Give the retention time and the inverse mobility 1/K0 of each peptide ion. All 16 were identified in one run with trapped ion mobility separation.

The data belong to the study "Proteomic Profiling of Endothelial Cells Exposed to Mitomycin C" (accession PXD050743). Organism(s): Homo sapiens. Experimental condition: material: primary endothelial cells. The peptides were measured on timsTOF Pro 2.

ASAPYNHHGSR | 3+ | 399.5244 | 4.1 min | 0.729
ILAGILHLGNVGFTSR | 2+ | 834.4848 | 51.4 min | 1.115
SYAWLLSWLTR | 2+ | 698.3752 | 62.9 min | 0.965
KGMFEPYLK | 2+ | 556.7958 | 25.3 min | 0.915
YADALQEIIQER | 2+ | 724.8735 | 43.4 min | 0.985
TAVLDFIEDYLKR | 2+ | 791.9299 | 60.2 min | 1.093
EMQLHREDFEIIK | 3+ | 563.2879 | 28.7 min | 0.848
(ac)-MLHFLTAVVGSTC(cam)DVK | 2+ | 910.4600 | 62.8 min | 1.151
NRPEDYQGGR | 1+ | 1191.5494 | 5.8 min | 1.475
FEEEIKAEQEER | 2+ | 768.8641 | 12.0 min | 1.051
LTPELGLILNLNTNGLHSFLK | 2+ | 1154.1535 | 61.3 min | 1.385
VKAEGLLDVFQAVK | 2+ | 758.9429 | 50.9 min | 1.032
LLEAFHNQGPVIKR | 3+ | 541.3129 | 22.5 min | 0.817
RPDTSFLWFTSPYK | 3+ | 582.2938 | 50.8 min | 0.794
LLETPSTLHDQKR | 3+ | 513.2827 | 12.6 min | 0.756
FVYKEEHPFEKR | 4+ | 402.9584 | 11.5 min | 0.705